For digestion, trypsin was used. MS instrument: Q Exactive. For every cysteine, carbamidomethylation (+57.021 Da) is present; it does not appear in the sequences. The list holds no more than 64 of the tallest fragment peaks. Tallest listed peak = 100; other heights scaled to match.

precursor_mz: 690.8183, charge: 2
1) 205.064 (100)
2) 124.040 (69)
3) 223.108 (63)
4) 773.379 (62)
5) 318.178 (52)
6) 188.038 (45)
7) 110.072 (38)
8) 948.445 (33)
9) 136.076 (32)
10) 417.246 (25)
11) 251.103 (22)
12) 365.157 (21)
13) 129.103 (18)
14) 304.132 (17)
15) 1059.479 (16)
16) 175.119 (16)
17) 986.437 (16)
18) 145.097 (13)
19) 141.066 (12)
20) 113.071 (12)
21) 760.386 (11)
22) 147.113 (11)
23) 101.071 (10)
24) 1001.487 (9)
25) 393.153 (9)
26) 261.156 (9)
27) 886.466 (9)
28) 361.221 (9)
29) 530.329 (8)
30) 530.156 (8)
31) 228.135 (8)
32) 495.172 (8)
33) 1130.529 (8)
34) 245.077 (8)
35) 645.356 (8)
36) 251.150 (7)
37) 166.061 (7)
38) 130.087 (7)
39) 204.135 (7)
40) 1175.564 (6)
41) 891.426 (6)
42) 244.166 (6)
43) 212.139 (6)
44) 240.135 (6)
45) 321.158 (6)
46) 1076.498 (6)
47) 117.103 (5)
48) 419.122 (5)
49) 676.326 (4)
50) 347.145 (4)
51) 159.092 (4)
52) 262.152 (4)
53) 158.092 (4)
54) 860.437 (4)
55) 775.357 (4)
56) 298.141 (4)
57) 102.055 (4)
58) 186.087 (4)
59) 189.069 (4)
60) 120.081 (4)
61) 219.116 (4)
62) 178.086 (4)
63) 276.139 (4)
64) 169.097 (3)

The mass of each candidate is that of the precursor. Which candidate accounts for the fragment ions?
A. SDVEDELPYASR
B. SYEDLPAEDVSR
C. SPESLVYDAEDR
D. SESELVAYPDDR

Answer: B
The b and y ion matches total 2 for A, 10 for B, 2 for C and 1 for D.

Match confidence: 0.99
Peak identities: E immonium 102.055; Y immonium 136.076; y_1-NH3 158.092; y_1 175.119; a_2 223.108; b_2 251.103; y_2 262.152; int. PAE 298.141; y_3 361.221; b_4 495.172; y_6 676.326; y_7 773.379; y_8 886.466; y_9 1001.487; y_10 1130.529
Likely co-fragmented peptide: GM(ox)VQGMDDIVGGGK/2 at m/z 690.32, with y_1 147.113; y_2 204.135; b_2 205.064; y_3 261.156; b_3 304.132; y_4 318.178; y_5 417.246; y_6 530.329; y_7 645.356; y_8 760.386; y_9 891.426; y_10 948.445; y_11 1076.498